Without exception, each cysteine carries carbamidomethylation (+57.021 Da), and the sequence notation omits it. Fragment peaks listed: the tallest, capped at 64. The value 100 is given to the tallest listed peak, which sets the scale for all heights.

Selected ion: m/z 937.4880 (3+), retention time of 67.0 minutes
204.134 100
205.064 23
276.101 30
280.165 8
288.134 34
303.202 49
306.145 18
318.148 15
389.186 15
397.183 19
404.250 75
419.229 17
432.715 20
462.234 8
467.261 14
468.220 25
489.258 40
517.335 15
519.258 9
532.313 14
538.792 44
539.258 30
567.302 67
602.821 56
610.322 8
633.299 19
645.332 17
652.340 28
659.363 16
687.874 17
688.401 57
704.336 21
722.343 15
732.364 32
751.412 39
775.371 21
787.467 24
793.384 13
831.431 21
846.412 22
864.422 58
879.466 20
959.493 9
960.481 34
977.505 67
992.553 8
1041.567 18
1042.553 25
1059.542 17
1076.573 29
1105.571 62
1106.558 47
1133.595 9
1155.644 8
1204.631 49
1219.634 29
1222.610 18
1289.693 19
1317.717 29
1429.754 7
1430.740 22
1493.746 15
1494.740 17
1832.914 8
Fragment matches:
- 204.134: y2
- 303.202: y3
- 404.250: y4
- 517.335: y5
- 688.401: y7
- 787.467: y8
- 1105.571: y11
- 1289.693: y13
- 1493.746: y15
- 722.343: b9
- 793.384: b10
- 864.422: b11
- 977.505: b12
- 1076.573: b13
- 1133.595: b14
- 1204.631: b15
- 1317.717: b16
- 1041.567: y11-CH4SO
- 1429.754: y15-CH4SO
- 462.234: b5-H2O
- 519.258: b6-H2O
- 633.299: b8-H2O
- 704.336: b9-H2O
- 775.371: b10-H2O
- 846.412: b11-H2O
- 959.493: b12-H2O
- 205.064: int GM[+15.9949]
- 276.101: int GM[+15.9949]A
- 318.148: int IGM[+15.9949]
- 389.186: int AIGM[+15.9949]
- 397.183: int PGGGGA
- 1494.740: y15 isotope
Proposed peptide: EPVPGGGGAAALVGAIGM[+15.9949]ALGNM[+15.9949]VGNLTVGK
Est. probability: 90%
Other possibilities: PEVPGGGGAAALVGAIGM[+15.9949]ALGNM[+15.9949]VGNLTVGK, 10%
These differ by one swap of neighbours.
Chemical formula: C120H204N34O39S2 | Theoretical neutral mass: 2809.4466 Da | Precursor error: -1.6 ppm | Protein: Methenyltetrahydrofolate cyclohydrolase (TEPIRE1_0602, U4QC37) | Protein positions: 23-53 | Protein's organism: Tepidanaerobacter acetatoxydans | Neutral mass: 2809.442 Da | Residues whose order the peaks leave open: E1-A9, G17-M18, A19-L20, G21-M23, G25-N26, G30-K31

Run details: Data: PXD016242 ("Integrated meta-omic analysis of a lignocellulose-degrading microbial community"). The proteins were cleaved with trypsin. The measurements used Q Exactive as the mass spectrometer and HCD for fragmentation.